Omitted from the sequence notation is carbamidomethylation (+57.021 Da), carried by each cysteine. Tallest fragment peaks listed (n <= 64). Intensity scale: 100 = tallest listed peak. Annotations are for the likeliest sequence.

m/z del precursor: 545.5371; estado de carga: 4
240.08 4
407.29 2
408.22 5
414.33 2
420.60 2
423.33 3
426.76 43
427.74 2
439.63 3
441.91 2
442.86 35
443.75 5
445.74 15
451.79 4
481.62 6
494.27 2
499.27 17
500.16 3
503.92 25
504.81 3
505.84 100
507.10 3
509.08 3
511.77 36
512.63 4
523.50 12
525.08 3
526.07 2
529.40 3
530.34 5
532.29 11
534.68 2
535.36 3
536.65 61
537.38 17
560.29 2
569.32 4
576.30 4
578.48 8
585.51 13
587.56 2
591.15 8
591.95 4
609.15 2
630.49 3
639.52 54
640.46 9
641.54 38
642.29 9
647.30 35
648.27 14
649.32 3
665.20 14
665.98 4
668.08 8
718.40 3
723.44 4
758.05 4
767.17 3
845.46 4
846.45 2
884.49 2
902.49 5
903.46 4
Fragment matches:
mz,ion
503.92,y9^2
591.15,y11^2
639.52,y12^2
426.76,y12^3
668.08,y13^2
445.74,y13^3
718.40,y14^2
511.77,y15^3
240.08,b3
408.22,b5
576.30,b7
647.30,b8
845.46,b10
902.49,b11
585.51,y18-H2O^3
665.20,y21-H2O^3
442.86,b11-H2O^2
648.27,b8 13C
846.45,b10 13C
Best match: APAPAPAAPTGPSSPTPGPRPER [good]
PTMs: none
Elemental formula: C95H151N29O30
Monoisotopic mass: 2178.1182 Da
Error: +0.5 ppm
Intensity explained: 46%
Backbone bonds with an ion: 9 of 22
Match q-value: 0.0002
Source protein: dihydrolipoyllysine-residue succinyltransferase (CHLRE_07g343700v5, A8ITS8)
Species: Chlamydomonas reinhardtii
Stretches of unproven order: A1-A3, P4-A5, P6-A7, P15-R23

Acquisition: The sample material stems from Chlamydomonas reinhardtii. The sample: run type: fraction series; strain: UTEX 2337 (cell wall-less); material: whole cells; extract: nuclear extract (CelLytic PN kit); method: size exclusion fractionation (BioSep-SEC-s4000), Orbitrap Fusion; fraction: 14. Protease: trypsin. Low-resolution MS/MS; allow 0.5 m/z on fragment masses.